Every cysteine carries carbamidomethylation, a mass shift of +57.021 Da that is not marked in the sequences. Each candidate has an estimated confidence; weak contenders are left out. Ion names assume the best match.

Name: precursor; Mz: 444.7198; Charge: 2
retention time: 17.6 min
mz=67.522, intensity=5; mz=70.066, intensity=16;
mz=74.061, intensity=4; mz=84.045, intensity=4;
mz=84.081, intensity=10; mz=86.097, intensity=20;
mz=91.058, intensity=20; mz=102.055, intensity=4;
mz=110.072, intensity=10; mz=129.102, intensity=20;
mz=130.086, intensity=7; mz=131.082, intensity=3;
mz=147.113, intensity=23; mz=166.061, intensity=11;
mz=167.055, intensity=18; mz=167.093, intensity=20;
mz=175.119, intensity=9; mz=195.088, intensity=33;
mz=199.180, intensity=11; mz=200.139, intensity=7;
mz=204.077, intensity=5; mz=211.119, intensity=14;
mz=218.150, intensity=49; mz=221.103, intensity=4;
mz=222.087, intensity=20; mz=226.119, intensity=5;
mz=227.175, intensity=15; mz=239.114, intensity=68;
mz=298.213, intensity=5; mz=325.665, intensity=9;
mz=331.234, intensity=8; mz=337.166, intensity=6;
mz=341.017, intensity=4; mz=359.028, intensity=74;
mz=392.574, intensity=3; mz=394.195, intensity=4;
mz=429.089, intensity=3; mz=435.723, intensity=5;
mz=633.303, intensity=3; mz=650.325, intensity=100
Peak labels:
y1: 175.119
y5: 650.325
y5^2+: 325.665
y6^2+: 394.195
b2: 239.114
y5-17: 633.303
b2-18: 221.103
a1: 74.061
a2: 211.119
Imm-P: 70.066
Imm-Q-17: 84.045
Imm-H: 110.072
Top hit: THPQYSR, 85%
Formula: C38H57N13O12 | Calculated monoisotopic mass: 887.4250 Da | Mass error: +0.1 ppm | Cleavages seen: 3 of 6 | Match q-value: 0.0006 | Taxon: Homo sapiens | Observed mass: 887.425 Da | Residues the ladder does not order: P3-S6

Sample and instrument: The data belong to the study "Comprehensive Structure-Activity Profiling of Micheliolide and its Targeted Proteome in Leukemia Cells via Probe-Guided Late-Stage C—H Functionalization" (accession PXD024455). This sample is of Homo sapiens origin. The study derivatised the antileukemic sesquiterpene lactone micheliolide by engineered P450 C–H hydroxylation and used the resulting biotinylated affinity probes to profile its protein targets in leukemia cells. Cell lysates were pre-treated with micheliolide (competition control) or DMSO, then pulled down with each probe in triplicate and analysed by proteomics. Conditions of this sample: strain: M9-ENL1; material: cell lysate; extract: neutravidin pull-down with biotinylated micheliolide probe. Proteins were proteolysed with trypsin. The instrument was Q Exactive Plus, and the fragmentation method was HCD.